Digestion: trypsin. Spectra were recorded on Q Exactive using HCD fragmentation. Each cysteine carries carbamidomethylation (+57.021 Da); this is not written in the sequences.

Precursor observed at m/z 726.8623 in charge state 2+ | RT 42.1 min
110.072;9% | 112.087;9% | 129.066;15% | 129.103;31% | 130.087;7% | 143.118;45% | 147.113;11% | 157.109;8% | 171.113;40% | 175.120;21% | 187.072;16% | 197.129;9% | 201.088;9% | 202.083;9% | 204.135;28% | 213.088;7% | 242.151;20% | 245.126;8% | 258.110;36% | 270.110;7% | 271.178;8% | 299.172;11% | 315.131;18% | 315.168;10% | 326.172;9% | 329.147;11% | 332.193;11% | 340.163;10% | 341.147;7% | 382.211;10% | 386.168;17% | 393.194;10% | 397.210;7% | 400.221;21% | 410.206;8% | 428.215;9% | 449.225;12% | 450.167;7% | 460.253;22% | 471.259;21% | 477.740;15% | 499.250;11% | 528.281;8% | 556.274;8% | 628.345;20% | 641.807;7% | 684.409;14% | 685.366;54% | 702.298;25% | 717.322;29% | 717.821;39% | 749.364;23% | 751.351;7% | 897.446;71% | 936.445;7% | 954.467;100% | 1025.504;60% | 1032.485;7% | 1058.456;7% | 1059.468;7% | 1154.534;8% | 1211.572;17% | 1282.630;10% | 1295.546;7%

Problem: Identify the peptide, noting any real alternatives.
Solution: GIAGEAGPDGPAGAQGK [0.99]

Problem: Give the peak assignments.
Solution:
954.467  y(11)
897.446  y(10)
1025.504  y(12)
685.366  y(8)
143.118  a(2)
171.113  b(2)
258.110  int. AGE
129.103  y(1)-H2O
204.135  y(2)
460.253  y(5)
400.221  a(5)
471.259  a(6)
242.151  b(3)
628.345  y(7)
315.131  int. GEAG
1211.572  y(14)
187.072  int. GE
129.066  int. AG
477.740  y(11)^2
449.225  y(10)^2
332.193  y(3)
329.147  int. AGEA
299.172  b(4)
147.113  y(1)
499.250  b(6)
315.168  y(3)-NH3
428.215  b(5)
201.088  int. EA
556.274  b(7)
410.206  b(5)-H2O
528.281  a(7)
271.178  a(4)
341.147  int. AGPD
1032.485  b(13)-H2O
641.807  y(15)^2
130.087  y(1)-NH3
213.088  int. PD
270.110  int. GPD